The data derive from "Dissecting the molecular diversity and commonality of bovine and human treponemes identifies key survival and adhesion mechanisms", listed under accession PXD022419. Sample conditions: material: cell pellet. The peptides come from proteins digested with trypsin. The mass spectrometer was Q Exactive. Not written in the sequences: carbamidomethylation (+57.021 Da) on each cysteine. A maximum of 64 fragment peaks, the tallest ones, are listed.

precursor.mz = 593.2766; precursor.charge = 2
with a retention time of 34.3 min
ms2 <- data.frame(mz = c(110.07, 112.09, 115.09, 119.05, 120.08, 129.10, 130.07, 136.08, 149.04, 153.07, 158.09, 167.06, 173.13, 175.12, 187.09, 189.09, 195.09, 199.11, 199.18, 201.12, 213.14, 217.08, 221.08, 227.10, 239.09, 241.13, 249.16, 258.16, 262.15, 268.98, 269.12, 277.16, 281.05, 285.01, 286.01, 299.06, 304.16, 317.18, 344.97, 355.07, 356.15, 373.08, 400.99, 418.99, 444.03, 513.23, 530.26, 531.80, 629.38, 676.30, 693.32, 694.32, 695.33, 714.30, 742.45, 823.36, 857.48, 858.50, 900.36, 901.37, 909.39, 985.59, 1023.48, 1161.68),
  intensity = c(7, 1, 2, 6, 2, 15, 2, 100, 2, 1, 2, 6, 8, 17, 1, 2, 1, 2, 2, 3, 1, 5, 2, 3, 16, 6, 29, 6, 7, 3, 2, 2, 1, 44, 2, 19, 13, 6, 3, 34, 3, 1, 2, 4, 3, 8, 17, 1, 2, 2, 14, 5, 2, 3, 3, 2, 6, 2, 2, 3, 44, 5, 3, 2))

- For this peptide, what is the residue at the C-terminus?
  Arginine, i.e. R.

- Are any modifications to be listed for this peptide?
  None to report.

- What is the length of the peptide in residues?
  It contains 9 residues.

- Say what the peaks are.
  175.12 is y1, 304.16 is y2, 530.26 is y4, 693.32 is y5, 909.39 is y7, 277.16 is b2, 158.09 is y1-NH3, 513.23 is y4-NH3, 676.30 is y5-NH3, 249.16 is a2, 173.13 is internal LS-CO, 189.09 is internal SE-CO, 199.11 is internal PE-CO, 201.12 is internal LS, 217.08 is internal SE, 227.10 is internal PE, 356.15 is internal PEE, 112.09 is immonium R-NH3, 136.08 is immonium Y

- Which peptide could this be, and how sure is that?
  YLSEYPEER (99%)